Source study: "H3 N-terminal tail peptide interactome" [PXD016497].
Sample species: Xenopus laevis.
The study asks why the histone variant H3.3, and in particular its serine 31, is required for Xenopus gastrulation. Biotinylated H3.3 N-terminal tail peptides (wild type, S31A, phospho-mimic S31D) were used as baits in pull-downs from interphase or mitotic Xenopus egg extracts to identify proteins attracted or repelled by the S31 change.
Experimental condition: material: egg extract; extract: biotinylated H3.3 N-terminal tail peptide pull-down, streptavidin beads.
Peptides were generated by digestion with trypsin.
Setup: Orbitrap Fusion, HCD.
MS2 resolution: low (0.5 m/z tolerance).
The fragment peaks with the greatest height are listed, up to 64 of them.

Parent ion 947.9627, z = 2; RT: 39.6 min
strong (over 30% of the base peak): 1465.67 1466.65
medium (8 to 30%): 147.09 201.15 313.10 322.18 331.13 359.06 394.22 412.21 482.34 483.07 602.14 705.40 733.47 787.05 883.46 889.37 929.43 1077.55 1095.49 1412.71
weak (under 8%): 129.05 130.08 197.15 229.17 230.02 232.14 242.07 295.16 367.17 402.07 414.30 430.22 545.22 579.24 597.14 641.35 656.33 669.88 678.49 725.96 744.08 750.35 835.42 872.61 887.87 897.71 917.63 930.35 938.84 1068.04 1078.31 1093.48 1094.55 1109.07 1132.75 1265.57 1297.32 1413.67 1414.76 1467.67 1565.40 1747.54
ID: AASTVPCTSSTGETITGVGR [0.90]
Formula: C76H131N23O31S
Mass error: +0.3 ppm
Share of listed intensity explained: 43%
Cleavages seen: 6 of 19
Order not fixed by the main ion series: A1-S3, T4-V5, P6-C7, T8-S9, S10-T11, G12-V18, G19-R20
Fragment assignments: b3 at 230.02, y2 at 232.14, b4-H2O at 313.10, b4 or y3 at 331.13, b5-H2O at 412.21, b5 at 430.22, y6 or a7 at 602.14, y15(2+) at 733.47, y9 at 889.37, precursor-H2O(2+) at 938.84, y11 at 1077.55, y13 at 1265.57, y15 at 1465.67, y15 M+1 at 1466.65